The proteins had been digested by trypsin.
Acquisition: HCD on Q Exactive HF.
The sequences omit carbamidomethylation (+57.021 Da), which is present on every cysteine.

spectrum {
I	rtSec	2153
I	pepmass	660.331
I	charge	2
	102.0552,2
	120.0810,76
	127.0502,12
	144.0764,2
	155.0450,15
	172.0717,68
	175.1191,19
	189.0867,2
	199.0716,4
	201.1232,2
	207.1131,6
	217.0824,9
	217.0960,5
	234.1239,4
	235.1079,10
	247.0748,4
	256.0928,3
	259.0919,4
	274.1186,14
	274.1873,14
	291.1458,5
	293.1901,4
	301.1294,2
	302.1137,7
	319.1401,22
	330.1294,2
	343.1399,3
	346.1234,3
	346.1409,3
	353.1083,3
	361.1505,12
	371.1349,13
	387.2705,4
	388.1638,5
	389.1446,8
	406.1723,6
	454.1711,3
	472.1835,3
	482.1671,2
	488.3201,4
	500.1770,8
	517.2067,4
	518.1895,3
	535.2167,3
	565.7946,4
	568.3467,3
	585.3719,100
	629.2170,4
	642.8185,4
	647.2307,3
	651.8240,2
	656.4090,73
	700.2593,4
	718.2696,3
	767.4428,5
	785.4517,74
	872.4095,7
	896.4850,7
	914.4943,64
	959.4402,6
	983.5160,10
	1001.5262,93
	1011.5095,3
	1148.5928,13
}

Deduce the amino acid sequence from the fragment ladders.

Precursor record: m/z 660.331 | charge 2+ | neutral mass 1318.647 Da.

y series read C-terminus first; origin at water plus a proton (19.018):
y1 175.1191: +156.1013 = R
y2 274.1873: +99.0682 = V
y3 387.2705: +113.0832 = L/I
y4 488.3201: +101.0496 = T
y5 585.3719: +97.0518 = P
y6 656.4090: +71.0371 = A
y7 785.4517: +129.0427 = E
y8 914.4943: +129.0426 = E
y9 1001.5262: +87.0319 = S
y10 1148.5928: +147.0666 = F
Step from the last y ion to MH+: 171.06 = perhaps G + N (order unknown)

b ladder as read from the N-terminus, with a proton (1.007) as the base:
b2 172.0717: +171.0644 = perhaps G + N (order unknown)
b3 319.1401: +147.0684 = F
b4 406.1723: +87.0322 = S
b5 535.2167: +129.0444 = E

That gives {171.0644}FSEEAPTLVR; these steps do not settle the rest. L = Leu or Ile.

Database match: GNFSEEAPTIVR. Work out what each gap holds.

The gap of 171.0644 is GN, calculated 171.064.
Calculated mass 1318.652 Da; observed 1318.647 Da.

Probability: 99%
Assigned peaks: y1 175.12 | y2 274.19 | y3 387.27 | y4 488.32 | y5 585.37 | y6 656.41 | y7 785.45 | y8 914.49 | y9 1001.53 | y10 1148.59 | b2 172.07 | b3 319.14 | b4 406.17 | b5 535.22 | y5-NH3 568.35 | y7-H2O 767.44 | y8-H2O 896.49 | y9-H2O 983.52 | y10-H2O++ 565.79 | b2-NH3 155.05 | b3-H2O 301.13 | b3-NH3 302.11 | b4-H2O 388.16 | b4-NH3 389.14 | b5-H2O 517.21 | b5-NH3 518.19 | b6-NH3 647.23 | b7-NH3 718.27 | a2 144.08 | a3 291.15 | p-NH3++ 651.82 | internal SE-CO 189.09 | internal SE-H2O 199.07 | internal FS-CO 207.11 | internal SE 217.08 | internal FS-H2O 217.10 | internal FS 235.11 | internal EE 259.09 | internal EEA 330.13 | internal SEE 346.12 | immonium E 102.06 | immonium F 120.08